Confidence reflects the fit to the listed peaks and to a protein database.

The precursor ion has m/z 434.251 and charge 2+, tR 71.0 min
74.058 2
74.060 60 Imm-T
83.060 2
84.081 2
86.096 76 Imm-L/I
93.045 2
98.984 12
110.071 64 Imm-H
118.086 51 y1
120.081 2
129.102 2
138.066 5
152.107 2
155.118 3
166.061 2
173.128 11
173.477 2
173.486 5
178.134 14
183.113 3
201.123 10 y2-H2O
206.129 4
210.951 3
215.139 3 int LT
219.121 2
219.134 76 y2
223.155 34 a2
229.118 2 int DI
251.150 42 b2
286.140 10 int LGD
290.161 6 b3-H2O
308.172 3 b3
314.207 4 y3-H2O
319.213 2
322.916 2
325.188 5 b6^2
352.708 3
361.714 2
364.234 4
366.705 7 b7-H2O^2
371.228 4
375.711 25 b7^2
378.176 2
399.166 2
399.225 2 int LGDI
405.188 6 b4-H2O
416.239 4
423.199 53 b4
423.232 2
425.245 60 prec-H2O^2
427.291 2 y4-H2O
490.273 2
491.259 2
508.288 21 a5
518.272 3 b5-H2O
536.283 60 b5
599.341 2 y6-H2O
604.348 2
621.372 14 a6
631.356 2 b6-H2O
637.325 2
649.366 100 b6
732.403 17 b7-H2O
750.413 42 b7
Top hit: HLGDILTV (firm, 99%)
Chemical formula: C39H66N10O12
Calculated monoisotopic mass: 866.4862 Da
Intensity explained: 88%
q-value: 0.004
From protein: Phosphatidylinositol 3-kinase regulatory subunit alpha (PIK3R1, P27986)
Taxon: Homo sapiens
Observed mass: 866.487 Da

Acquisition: The sample was prepared from Homo sapiens. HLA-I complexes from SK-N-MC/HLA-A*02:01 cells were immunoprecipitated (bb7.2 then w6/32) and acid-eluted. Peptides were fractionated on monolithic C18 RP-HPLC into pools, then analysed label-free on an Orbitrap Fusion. Conditions of this sample: run type: fraction series; strain: SK-N-MC expressing HLA-A*02:01; material: cells; health: Ewing sarcoma; treatment: interferon gamma; dose: 100 IU/mL; time: 24 h; extract: HLA class I peptides (bb7.2 immunoprecipitation); fraction: 1. The samples were not digested with a protease. Instrument = Orbitrap Fusion; fragmentation = HCD.